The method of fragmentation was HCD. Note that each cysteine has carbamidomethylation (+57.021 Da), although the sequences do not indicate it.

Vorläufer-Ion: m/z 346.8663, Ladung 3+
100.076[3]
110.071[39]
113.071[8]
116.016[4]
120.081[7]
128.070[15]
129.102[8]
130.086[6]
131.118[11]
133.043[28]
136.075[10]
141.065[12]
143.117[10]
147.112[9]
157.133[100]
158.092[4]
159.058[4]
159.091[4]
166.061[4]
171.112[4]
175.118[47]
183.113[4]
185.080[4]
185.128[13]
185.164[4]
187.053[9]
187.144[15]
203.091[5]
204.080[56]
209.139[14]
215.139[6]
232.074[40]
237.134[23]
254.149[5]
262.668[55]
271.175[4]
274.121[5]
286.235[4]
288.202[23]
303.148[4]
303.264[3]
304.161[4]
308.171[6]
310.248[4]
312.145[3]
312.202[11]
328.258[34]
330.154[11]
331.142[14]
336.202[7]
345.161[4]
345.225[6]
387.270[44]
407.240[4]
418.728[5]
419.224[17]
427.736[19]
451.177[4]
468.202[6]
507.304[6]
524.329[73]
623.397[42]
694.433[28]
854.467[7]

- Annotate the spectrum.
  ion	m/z
imm. H	110.071
imm. C(cam)	133.043
internal AV-CO	143.117
a2	157.133
y1-NH3	158.092
internal AV	171.112
y1	175.118
b2	185.128
internal CA-CO	204.080
internal VH-CO	209.139
internal CA	232.074
internal VH	237.134
y4 2+	262.668
y2-NH3	271.175
internal LC	274.121
y2	288.202
internal AVH	308.171
y5 2+	312.202
internal CAV	331.142
internal VHV	336.202
b3	345.161
y3	387.270
internal AVHV	407.240
y7-NH3 2+	419.224
y7 2+	427.736
internal CAVH	468.202
y4-NH3	507.304
y4	524.329
y5	623.397
y6	694.433
y7	854.467

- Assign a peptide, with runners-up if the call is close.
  {"ALCAVHVIR": 0.99}

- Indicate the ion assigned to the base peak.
  The peak at m/z 157.133 comes from a2, that is, the first 2 residues (AL), charge 1+, minus CO.

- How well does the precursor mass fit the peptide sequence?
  -3.2 ppm, based on a calculated m/z of 346.8674.

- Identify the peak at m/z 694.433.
  Identity of m/z 694.433: y6 - the last 6 residues (AVHVIR), charge 1+.